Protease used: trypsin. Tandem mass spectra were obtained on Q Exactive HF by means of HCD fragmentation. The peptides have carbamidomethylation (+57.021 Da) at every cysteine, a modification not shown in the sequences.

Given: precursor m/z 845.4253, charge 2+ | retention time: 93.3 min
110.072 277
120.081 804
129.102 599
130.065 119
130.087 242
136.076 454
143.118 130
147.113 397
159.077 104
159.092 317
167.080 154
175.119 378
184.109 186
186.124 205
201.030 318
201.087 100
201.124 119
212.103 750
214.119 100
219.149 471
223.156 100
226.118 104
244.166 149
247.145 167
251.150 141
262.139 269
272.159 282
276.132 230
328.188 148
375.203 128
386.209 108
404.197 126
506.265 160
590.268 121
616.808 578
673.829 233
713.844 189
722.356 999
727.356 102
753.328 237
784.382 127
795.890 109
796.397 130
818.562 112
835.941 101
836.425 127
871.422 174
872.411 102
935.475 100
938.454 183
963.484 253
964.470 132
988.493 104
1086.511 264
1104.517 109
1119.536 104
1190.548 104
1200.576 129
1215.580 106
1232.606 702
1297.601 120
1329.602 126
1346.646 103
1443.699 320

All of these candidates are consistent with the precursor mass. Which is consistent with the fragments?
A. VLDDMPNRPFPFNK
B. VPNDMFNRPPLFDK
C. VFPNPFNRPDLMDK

Option C, VFPNPFNRPDLMDK. Per candidate, the matched b and y ions number 3 for A, 3 for B and 12 for C.

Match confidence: secure
Fragment ions:
immonium F: 120.081
y1-H2O: 129.102
y1-NH3: 130.087
y1: 147.113
internal PN-CO: 184.109
internal PN: 212.103
a2: 219.149
b2: 247.145
y2: 262.139
y4: 506.265
y10^2+: 616.808
y11^2+: 673.829
y12-NH3^2+: 713.844
y12^2+: 722.356
internal PFNRPD: 727.356
y13^2+: 795.890
y13^2+ M+1: 796.397
p-H2O^2+: 836.425
y8: 988.493
y10-NH3: 1215.580
y10: 1232.606
y11: 1346.646
y12: 1443.699